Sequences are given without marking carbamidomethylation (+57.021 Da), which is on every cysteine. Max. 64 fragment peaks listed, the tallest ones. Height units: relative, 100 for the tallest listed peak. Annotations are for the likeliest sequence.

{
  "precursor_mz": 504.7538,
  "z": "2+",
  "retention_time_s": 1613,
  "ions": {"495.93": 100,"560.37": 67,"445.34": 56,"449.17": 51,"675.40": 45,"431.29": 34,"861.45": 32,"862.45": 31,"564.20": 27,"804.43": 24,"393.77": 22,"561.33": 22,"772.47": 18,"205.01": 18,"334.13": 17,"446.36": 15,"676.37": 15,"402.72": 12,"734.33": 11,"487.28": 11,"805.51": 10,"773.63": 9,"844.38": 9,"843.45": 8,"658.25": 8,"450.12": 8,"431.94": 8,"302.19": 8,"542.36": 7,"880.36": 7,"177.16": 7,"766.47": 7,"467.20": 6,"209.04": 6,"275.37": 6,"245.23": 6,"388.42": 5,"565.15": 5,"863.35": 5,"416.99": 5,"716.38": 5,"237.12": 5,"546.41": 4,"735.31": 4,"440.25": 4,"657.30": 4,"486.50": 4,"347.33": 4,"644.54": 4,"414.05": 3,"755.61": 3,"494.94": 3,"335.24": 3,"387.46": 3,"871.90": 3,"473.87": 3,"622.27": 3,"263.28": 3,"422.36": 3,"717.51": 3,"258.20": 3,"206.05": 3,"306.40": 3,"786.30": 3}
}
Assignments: 275.37 = y2, 388.42 = y3, 445.34 = y4, 560.37 = y5, 675.40 = y6, 804.43 = y7, 402.72 = y7++, 861.45 = y8, 431.29 = y8++, 205.01 = b2, 334.13 = b3, 449.17 = b4, 564.20 = b5, 734.33 = b7, 258.20 = y2-NH3, 542.36 = y5-H2O, 657.30 = y6-H2O, 393.77 = y7-H2O++, 843.45 = y8-H2O, 716.38 = b7-H2O, 177.16 = a2, 844.38 = b8-H2O or y8-NH3, 495.93 = precursor-H2O++, 446.36 = y4 iso1, 450.12 = b4 iso1, 561.33 = y5 iso1, 565.15 = b5 iso1, 676.37 = y6 iso1, 717.51 = b7-H2O iso1, 735.31 = b7 iso1, 805.51 = y7 iso1
Peptide candidates:
#1 FGEDN[Deamidated]GLKK (0.99)
Molecular formula: C44H69N11O16
Bond coverage: 7 of 8
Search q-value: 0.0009
Source protein: Basic membrane protein A (HNR31_003371, A0A7V9Z9M9)
Neutral mass: 1007.493 Da

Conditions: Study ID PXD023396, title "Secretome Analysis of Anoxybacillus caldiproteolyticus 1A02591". Organism of origin: Thermaerobacillus caldiproteolyticus. Experimental condition: strain: 1A02591; material: culture supernatant (secretome); medium: casein medium (0.3% casein, 0.2% yeast extract, artificial seawater, pH 7.5); time: 12 h growth at 55°C; extract: TCA/acetone precipitated proteins, trypsin digest; genome: JAEILW000000000. Proteolysis was carried out with trypsin. The instrument was LTQ Orbitrap Elite, and the fragmentation method was CID. Expect fragment mass errors of up to 0.5 m/z.